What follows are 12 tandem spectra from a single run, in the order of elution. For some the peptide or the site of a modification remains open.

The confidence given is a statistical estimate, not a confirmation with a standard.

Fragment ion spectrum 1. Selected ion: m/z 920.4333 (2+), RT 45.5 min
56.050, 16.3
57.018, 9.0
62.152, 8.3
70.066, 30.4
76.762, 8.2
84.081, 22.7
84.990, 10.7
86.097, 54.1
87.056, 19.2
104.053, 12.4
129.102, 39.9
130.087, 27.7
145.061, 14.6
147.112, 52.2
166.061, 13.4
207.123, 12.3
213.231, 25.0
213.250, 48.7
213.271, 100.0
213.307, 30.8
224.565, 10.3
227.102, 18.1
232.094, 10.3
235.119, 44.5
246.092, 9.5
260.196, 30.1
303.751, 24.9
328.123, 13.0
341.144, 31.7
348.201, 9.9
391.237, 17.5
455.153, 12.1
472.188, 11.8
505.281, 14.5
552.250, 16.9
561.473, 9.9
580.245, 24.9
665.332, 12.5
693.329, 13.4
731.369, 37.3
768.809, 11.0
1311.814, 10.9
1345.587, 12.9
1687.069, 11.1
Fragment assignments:
147.112: y1
260.196: y2
391.237: y3
505.281: y4
731.369: y6
145.061: b2
232.094: b3
580.245: b6
693.329: b7
129.102: y1-H2O
130.087: y1-NH3
328.123: b4-H2O
552.250: a6
665.332: a7
341.144: internal PEN
348.201: internal PHL
472.188: internal PENM
70.066: imm P
84.081: imm K-NH3
86.097: imm L/I
87.056: imm N
104.053: imm M
What it could be:
- SGSNPHLWNDPENMIK selected as M+1 (confidence 0.99)
Chemical formula: C79H119N23O26S | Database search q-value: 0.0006 | Protein: ABC transporter substrate-binding protein (mtsA2, A0A3F3H2L0)

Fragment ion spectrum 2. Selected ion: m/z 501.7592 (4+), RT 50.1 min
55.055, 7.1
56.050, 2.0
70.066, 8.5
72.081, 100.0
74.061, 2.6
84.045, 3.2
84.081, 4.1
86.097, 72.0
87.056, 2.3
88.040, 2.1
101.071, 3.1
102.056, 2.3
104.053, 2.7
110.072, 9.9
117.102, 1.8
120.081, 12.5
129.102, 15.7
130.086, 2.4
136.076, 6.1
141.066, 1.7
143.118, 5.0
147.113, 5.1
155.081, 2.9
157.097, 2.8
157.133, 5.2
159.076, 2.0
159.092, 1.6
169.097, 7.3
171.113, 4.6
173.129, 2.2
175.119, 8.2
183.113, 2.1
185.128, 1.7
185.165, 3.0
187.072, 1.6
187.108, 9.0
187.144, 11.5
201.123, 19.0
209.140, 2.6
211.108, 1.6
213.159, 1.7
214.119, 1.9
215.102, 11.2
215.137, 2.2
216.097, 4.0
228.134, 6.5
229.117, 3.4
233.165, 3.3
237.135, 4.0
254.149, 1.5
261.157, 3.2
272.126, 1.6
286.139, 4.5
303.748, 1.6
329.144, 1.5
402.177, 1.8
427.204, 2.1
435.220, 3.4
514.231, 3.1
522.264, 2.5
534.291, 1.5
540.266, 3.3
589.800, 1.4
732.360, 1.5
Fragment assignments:
175.119: y1
427.204: y3
514.231: y4
540.266: y9(2+)
589.800: y10(2+)
732.360: y13(2+)
215.102: b2
187.108: a2
129.102: internal GV-CO
143.118: internal LG-CO
157.097: internal GV
171.113: internal LG
173.129: internal IS-CO
183.113: internal IS-H2O
185.165: internal LV-CO
201.123: internal IS
209.140: internal VH-CO
213.159: internal LV
214.119: internal GGV
228.134: internal LGG
229.117: internal DL
237.135: internal VH
272.126: internal GVD
286.139: internal DLG
329.144: internal GGVD
72.081: imm V
84.045: imm E-H2O
86.097: imm L/I
88.040: imm D
102.056: imm E
110.072: imm H
What it could be:
- VDLGGVDGLVHVSEISHDR (confidence 0.70)
- another sequence or form (confidence 0.30)

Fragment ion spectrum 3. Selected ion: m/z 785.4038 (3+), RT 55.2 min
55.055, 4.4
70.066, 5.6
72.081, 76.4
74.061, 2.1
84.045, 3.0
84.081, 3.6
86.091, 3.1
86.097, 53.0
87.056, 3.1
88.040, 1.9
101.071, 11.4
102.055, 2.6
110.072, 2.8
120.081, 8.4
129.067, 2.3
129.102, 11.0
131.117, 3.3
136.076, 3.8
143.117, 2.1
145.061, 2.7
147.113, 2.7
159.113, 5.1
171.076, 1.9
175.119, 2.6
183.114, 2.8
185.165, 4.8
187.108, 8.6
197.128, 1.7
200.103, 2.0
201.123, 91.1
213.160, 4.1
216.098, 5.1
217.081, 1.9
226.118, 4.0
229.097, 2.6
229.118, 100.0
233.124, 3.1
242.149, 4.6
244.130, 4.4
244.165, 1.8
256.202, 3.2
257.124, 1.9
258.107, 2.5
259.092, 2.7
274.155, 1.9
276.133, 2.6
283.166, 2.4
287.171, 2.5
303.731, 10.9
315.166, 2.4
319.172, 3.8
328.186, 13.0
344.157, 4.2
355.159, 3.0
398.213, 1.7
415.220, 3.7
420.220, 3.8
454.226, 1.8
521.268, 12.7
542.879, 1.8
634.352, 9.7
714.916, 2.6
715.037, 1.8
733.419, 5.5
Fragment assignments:
175.119: y1
319.172: y3
420.220: y4
521.268: y5
634.352: y6
733.419: y7
229.118: b2
328.186: b3
415.220: b4
454.226: b5-H2O
88.040: a1
201.123: a2
129.067: internal GA
145.061: internal SG
159.113: internal VS-CO
185.165: internal LV-CO
187.108: internal VS
200.103: internal AQ
213.160: internal LV
216.098: internal QS
217.081: internal SE
244.130: internal DK
257.124: internal GAQ
259.092: internal EE
315.166: internal VSGA
344.157: internal SGAQ
72.081: imm V
74.061: imm T
84.045: imm E-H2O
84.081: imm K-NH3
86.097: imm L/I
101.071: imm Q
102.055: imm E
120.081: imm F
What it could be:
- DLVSGAQSEETFDKIVITTGSR selected as M+1 (confidence 0.90)
Chemical formula: C100H165N27O38 | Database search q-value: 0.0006

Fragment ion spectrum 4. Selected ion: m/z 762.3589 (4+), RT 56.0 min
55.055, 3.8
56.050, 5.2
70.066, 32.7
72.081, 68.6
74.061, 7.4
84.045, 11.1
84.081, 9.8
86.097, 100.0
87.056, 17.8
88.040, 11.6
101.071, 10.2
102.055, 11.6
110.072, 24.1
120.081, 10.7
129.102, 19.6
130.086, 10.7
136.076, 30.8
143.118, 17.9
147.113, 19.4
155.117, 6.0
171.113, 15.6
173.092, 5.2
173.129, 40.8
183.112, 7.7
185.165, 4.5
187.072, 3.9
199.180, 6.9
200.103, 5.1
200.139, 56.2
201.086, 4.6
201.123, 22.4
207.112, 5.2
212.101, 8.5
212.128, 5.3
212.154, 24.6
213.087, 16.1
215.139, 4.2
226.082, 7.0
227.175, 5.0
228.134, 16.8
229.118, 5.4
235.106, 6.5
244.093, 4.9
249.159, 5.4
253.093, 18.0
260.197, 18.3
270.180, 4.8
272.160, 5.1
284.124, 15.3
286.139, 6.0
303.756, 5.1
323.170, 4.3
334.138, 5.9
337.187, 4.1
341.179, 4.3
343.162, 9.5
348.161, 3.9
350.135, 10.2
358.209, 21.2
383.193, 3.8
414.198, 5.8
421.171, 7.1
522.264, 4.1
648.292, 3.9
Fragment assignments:
147.113: y1
74.061: y1(2+)
260.197: y2
228.134: b2
343.162: b3
414.198: b4
648.292: b6
129.102: y1-H2O
130.086: y1-NH3
87.056: a1
200.139: a2
143.118: internal AV-CO
171.113: internal AV
187.072: internal DA
201.123: internal ID-CO
207.112: internal AY-CO
212.101: internal NP
213.087: internal PD
226.082: internal EN-H2O
229.118: internal ID
235.106: internal AY
244.093: internal EN
284.124: internal PDA
286.139: internal DAV
350.135: internal DAY
383.193: internal PDAV
421.171: internal DAYA
70.066: imm P
72.081: imm V
84.045: imm E-H2O
84.081: imm K-NH3
86.097: imm L/I
88.040: imm D
102.055: imm E
110.072: imm H
136.076: imm Y
What it could be:
- NIDAYAVENPDAVAYDGLGHTYTYGDLK selected as M+1 (confidence 0.30)
- another sequence or form (confidence 0.70)

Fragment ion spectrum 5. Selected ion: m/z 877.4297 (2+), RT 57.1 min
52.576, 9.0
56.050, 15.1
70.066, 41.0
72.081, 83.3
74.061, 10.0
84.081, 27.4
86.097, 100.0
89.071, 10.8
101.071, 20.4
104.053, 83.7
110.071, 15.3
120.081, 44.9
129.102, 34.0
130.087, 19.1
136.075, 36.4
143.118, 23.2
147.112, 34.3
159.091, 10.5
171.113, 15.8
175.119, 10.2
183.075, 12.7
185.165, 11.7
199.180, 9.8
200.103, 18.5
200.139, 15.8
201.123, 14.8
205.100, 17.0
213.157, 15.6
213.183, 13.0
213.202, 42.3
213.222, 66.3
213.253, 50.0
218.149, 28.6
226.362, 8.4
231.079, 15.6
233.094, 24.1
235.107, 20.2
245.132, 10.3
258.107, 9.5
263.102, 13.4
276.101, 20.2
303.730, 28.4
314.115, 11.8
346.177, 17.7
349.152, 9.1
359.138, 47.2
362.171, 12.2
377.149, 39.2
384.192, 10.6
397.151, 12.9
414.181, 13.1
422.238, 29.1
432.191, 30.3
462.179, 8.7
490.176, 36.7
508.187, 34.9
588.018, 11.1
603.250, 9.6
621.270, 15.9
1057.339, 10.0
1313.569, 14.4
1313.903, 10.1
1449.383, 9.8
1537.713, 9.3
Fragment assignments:
147.112: y1
218.149: y2
422.238: y4
276.101: b3
377.149: b4
508.187: b5
621.270: b6
129.102: y1-H2O
130.087: y1-NH3
200.139: y2-H2O
201.123: y2-NH3
359.138: b4-H2O
490.176: b5-H2O
349.152: a4
185.165: internal IV-CO
205.100: internal MT-CO
213.157: internal IV
233.094: internal MT
245.132: internal MI
346.177: internal TMI
72.081: imm V
74.061: imm T
84.081: imm K-NH3
86.097: imm L/I
104.053: imm M
110.071: imm H
120.081: imm F
What it could be:
- SGMTMIIVTHEMGFAK selected as M+1 (confidence 0.90)
Chemical formula: C76H125N19O22S3 | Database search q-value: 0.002 | Protein: ATPase component (GlnQ) (glnQ, A0A3F3HA98)

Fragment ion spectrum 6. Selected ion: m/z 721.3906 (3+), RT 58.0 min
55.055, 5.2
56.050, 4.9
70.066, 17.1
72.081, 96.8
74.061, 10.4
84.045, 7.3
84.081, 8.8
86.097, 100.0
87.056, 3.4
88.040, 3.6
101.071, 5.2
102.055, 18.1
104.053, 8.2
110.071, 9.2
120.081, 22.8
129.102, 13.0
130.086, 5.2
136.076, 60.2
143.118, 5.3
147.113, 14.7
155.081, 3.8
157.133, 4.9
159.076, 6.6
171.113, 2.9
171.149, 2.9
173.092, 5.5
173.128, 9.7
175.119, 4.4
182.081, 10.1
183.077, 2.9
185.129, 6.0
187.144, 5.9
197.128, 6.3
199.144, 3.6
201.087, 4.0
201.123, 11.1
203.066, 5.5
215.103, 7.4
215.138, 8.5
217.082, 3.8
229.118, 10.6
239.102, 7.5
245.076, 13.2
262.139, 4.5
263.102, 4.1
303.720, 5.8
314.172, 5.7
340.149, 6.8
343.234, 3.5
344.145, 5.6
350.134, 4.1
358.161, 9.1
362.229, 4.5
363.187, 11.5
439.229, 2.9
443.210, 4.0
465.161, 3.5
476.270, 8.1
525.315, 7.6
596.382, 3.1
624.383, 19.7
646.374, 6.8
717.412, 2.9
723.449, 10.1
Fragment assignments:
147.113: y1
74.061: y1(2+)
262.139: y2
363.187: y3
476.270: y4
646.374: y6
717.412: y7
525.315: b5
624.383: b6
723.449: b7
362.229: b7(2+)
129.102: y1-H2O
130.086: y1-NH3
173.092: y3-H2O(2+)
596.382: a6
143.118: internal AV-CO
157.133: internal IA-CO
159.076: internal GT
171.113: internal AV
171.149: internal VV-CO
185.129: internal IA
187.144: internal IT-CO
197.128: internal IT-H2O
199.144: internal VV
215.103: internal VD
215.138: internal IT
217.082: internal TD
245.076: internal DE
314.172: internal VVD
344.145: internal VDE
350.134: internal EYG
443.210: internal VVDE
465.161: internal DEYG
70.066: imm P
72.081: imm V
84.045: imm E-H2O
84.081: imm K-NH3
86.097: imm L/I
88.040: imm D
102.055: imm E
136.076: imm Y
What it could be:
- RSPIAVVVDEYGGTAGIITDK selected as M+1 (confidence 0.90)
Chemical formula: C95H157N25O32 | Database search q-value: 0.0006 | Protein: Transporter (FTRO_0060930, A0A3F3H238)

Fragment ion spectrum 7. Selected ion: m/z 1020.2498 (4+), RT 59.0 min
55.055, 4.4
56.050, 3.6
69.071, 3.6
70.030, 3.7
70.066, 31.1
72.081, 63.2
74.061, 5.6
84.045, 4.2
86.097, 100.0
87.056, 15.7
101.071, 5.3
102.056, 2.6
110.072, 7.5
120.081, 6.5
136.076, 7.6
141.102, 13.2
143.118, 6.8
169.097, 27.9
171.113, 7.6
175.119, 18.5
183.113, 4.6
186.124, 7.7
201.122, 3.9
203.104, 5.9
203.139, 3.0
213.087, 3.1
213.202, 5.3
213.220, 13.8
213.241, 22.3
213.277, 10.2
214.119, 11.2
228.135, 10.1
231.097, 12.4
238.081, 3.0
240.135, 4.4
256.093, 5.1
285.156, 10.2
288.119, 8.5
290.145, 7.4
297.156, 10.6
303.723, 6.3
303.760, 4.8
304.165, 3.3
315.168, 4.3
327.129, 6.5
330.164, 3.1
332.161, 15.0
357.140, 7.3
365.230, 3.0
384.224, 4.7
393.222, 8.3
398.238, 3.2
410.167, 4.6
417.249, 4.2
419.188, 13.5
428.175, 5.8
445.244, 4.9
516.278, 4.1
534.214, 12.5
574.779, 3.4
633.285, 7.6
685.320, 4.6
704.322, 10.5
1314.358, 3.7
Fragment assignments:
175.119: y1
290.145: y2
419.188: y3
534.214: y4
633.285: y5
704.322: y6
574.779: y10(2+)
685.320: b7
141.102: internal AP-CO
143.118: internal IG-CO
169.097: internal AP
171.113: internal IG
183.113: internal SL-H2O
186.124: internal NV-CO
201.122: internal SL
203.104: internal TE-CO
213.087: internal TE-H2O
214.119: internal NV
228.135: internal LN
231.097: internal TE
240.135: internal APA
285.156: internal GLN
288.119: internal TEG
297.156: internal NVT-H2O
315.168: internal NVT
330.164: internal SEI
332.161: internal PAY
384.224: internal GLNV
398.238: internal IGLN
445.244: internal PAYI
516.278: internal PAYIA
70.066: imm P
72.081: imm V
74.061: imm T
84.045: imm E-H2O
86.097: imm L/I
87.056: imm N
102.056: imm E
136.076: imm Y
What it could be:
- RGDEAGVVSLDNATRPMSEIGLNVTEGSAPAYIAVDEDR selected as M+3 (confidence 0.55)
- another sequence or form (confidence 0.45)

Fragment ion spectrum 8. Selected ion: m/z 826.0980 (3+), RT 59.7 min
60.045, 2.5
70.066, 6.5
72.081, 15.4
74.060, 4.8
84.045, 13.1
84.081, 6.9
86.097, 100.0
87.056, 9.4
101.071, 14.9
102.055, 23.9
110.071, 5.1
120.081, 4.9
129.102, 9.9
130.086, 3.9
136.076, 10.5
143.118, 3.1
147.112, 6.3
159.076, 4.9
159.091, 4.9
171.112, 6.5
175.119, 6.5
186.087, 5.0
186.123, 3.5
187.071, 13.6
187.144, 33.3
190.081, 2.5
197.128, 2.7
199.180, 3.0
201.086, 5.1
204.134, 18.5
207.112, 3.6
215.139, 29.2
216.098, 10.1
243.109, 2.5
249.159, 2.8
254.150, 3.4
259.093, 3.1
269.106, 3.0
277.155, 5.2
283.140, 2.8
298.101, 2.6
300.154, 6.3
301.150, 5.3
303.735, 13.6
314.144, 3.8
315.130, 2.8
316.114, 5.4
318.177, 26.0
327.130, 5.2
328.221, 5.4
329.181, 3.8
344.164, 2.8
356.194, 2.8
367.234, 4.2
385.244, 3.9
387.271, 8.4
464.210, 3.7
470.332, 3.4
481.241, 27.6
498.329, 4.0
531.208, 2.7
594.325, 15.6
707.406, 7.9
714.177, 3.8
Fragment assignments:
147.112: y1
74.060: y1(2+)
204.134: y2
318.177: y3
481.241: y4
594.325: y5
707.406: y6
215.139: b2
328.221: b3
385.244: b4
498.329: b5
129.102: y1-H2O
130.086: y1-NH3
186.123: y2-H2O
301.150: y3-NH3
464.210: y4-NH3
197.128: b2-H2O
367.234: b4-H2O
187.144: a2
470.332: a5
143.118: internal LG-CO
159.076: internal GE-CO
171.112: internal LG
186.087: internal NA
187.071: internal GE
201.086: internal AE
216.098: internal SQ
243.109: internal QN
249.159: internal LY-CO
259.093: internal EE
277.155: internal LY
298.101: internal GEE-H2O
300.154: internal ELG
314.144: internal NAQ
315.130: internal NAE
316.114: internal GEE
329.181: internal SQI
356.194: internal GLNA
60.045: imm S
84.045: imm E-H2O
84.081: imm K-NH3
86.097: imm L/I
87.056: imm N
101.071: imm Q
102.055: imm E
136.076: imm Y
What it could be:
- TLLGLNAQNAELGEESQILYNGK selected as M+1 (confidence 0.90)
Chemical formula: C107H175N29O38 | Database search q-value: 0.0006 | Protein: ATPase component (DppD) (FTRO_0080150, A0A3F3H137)

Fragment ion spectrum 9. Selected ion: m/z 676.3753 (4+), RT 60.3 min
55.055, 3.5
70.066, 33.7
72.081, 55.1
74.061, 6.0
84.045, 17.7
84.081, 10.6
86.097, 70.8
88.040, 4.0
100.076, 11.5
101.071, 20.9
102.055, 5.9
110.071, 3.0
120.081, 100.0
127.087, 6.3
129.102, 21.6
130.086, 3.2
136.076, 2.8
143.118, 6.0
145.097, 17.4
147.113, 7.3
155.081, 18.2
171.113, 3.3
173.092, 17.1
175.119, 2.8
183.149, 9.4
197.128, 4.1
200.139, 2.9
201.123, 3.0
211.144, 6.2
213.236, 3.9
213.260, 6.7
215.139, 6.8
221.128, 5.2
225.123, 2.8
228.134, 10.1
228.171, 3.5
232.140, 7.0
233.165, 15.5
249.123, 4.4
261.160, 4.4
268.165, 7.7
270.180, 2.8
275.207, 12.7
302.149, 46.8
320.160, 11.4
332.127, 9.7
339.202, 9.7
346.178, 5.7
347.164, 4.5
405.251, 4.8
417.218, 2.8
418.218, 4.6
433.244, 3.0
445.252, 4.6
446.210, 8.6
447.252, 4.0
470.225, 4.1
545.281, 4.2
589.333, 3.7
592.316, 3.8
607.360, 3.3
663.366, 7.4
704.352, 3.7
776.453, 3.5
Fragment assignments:
147.113: y1
74.061: y1(2+)
275.207: y2
663.366: y6
776.453: y7
607.360: y11(2+)
173.092: b2
320.160: b3
433.244: b4
129.102: y1-H2O
130.086: y1-NH3
155.081: b2-H2O
302.149: b3-H2O
145.097: a2
405.251: a4
143.118: internal GL-CO
171.113: internal GL
183.149: internal LP-CO
197.128: internal LT-H2O
200.139: internal QV-CO
201.123: internal LS
211.144: internal LP
215.139: internal LT
221.128: internal TF-CO
228.134: internal QV
233.165: internal FL-CO
249.123: internal TF
261.160: internal FL
268.165: internal LPG
339.202: internal PLQ
470.225: internal PGLSD
70.066: imm P
72.081: imm V
84.045: imm E-H2O
84.081: imm K-NH3
86.097: imm L/I
88.040: imm D
101.071: imm Q
102.055: imm E
120.081: imm F
What it could be:
- ATFLPGLSDTDKEIPLQVLTATDKK selected as M+1 (confidence 0.90)
Chemical formula: C121H201N29O40 | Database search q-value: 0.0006

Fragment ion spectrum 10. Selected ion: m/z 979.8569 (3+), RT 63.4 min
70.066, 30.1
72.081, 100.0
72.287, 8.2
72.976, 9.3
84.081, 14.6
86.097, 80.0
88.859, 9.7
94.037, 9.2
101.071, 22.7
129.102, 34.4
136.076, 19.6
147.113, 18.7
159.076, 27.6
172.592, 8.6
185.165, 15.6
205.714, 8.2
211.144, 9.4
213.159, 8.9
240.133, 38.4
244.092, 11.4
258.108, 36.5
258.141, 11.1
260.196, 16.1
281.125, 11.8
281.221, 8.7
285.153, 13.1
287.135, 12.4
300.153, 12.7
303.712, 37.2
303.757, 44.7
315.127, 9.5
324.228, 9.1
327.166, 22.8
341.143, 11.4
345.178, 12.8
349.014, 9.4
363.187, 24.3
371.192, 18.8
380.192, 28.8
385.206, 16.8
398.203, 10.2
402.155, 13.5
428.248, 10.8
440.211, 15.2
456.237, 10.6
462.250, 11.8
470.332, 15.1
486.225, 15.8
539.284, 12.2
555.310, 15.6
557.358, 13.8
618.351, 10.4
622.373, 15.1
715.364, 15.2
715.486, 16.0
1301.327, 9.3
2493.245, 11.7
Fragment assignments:
147.113: y1
260.196: y2
470.332: y4
557.358: y5
159.076: b2
258.141: b3
345.178: b4
129.102: y1-H2O
240.133: b3-H2O
327.166: b4-H2O
398.203: b5-H2O
244.092: internal N(deam)GA
258.108: internal ADA
287.135: internal SAQ
300.153: internal DIA
315.127: internal AQD
324.228: internal PLL
341.143: internal PN(deam)GA
371.192: internal IADA
440.211: internal PN(deam)GAV
539.284: internal PN(deam)GAVV
70.066: imm P
72.081: imm V
84.081: imm K-NH3
86.097: imm L/I
101.071: imm Q
What it could be:
- GTVSAQDIADALPN(deam)GAVVLKEDDVSPLLK selected as M+1 (confidence 0.75)
- GTVSAQDIADALPNGAVVLKEDDVSPLLK selected as M+2 (confidence 0.05)
- GTVSAQ(deam)DIADALPNGAVVLKEDDVSPLLK selected as M+1 (confidence 0.05)
Protein: UDP-N-acetylmuramate--L-alanine ligase (murC, A0ABN9YP13)

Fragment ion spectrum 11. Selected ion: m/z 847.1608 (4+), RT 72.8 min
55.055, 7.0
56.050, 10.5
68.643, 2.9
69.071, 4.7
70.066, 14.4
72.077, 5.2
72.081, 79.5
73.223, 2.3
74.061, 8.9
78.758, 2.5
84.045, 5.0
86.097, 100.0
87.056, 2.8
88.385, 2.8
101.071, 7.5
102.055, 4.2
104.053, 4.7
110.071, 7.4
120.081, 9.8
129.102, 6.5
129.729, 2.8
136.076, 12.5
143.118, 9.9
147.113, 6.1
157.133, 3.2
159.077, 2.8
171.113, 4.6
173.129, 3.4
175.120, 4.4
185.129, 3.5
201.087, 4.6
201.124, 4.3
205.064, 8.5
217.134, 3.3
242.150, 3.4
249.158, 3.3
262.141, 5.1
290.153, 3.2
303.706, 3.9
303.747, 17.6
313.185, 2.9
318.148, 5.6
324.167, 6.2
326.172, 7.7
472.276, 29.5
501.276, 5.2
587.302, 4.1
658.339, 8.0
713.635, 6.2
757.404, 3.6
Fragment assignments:
147.113: y1
74.061: y1(2+)
262.141: y2
472.276: y4
587.302: y5
658.339: y6
757.404: y7
324.167: b3
129.102: y1-H2O
143.118: internal GI-CO
157.133: internal IA-CO
171.113: internal GI
173.129: internal TV-CO
185.129: internal IA
201.087: internal AE
201.124: internal TV
205.064: internal M(ox)G
242.150: internal GIA
318.148: internal M(ox)GI
326.172: internal DPL
70.066: imm P
72.081: imm V
84.045: imm E-H2O
86.097: imm L/I
102.055: imm E
104.053: imm M
110.071: imm H
120.081: imm F
136.076: imm Y
What it could be:
- SVHSDWPDDIHYPFLTTVM(ox)GIAEVADPLDK selected as M+1 (confidence 0.60)
- another sequence or form (confidence 0.40)

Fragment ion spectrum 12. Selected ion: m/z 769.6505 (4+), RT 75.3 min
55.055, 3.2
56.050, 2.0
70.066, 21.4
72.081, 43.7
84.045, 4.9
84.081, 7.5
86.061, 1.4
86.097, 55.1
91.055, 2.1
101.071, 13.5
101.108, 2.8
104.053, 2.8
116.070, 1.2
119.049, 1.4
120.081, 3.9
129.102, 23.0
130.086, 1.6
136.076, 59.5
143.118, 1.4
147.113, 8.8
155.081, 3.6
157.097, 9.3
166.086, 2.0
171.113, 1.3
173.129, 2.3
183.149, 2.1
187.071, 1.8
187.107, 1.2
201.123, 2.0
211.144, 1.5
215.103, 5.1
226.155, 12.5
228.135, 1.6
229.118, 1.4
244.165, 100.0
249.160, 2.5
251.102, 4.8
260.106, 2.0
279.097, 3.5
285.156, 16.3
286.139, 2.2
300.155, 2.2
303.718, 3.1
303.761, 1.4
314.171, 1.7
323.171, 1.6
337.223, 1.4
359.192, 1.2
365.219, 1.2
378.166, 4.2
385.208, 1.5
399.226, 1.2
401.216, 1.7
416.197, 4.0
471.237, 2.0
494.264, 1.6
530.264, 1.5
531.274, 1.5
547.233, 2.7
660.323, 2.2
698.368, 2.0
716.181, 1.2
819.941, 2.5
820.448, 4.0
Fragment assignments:
147.113: y1
244.165: y2
359.192: y3
531.274: y5
819.941: y15(2+)
157.097: b2
285.156: b3
416.197: b4
547.233: b5
660.323: b6
130.086: y1-NH3
226.155: y2-H2O
129.102: a2
143.118: internal AV-CO
155.081: internal PG
171.113: internal AV
183.149: internal LP-CO
187.071: internal DA
187.107: internal VD-CO
201.123: internal LD-CO
211.144: internal LP
215.103: internal VD
228.135: internal VQ
229.118: internal LD
251.102: internal DY-CO
260.106: internal QM
279.097: internal DY
286.139: internal DAV
300.155: internal LDA
314.171: internal VVD
365.219: internal LPGP
378.166: internal VDY
385.208: internal DAVV
399.226: internal LDAV
494.264: internal PGPLE
70.066: imm P
72.081: imm V
84.045: imm E-H2O
84.081: imm K-NH3
86.097: imm L/I
101.071: imm Q
101.108: imm K
104.053: imm M
136.076: imm Y
820.448: y15(2+) 13C
What it could be:
- GVQMMLDAVVDYLPGPLEVRPYVATDPK selected as M+2 (confidence 0.90)
Chemical formula: C139H221N33O41S2 | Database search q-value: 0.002 | Protein: Elongation factor G (fusA, A0A3F3HA15)

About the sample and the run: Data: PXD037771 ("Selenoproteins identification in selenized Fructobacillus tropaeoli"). The sample was sourced from Fructobacillus tropaeoli. Experimental condition: strain: CRL 2034; material: cell-free extract; medium: MRSf; time: 24 h growth; extract: size-exclusion chromatography selenium peak fraction, trypsin digest. The enzyme used for digestion was trypsin. Instrument = Q Exactive HF; fragmentation = HCD.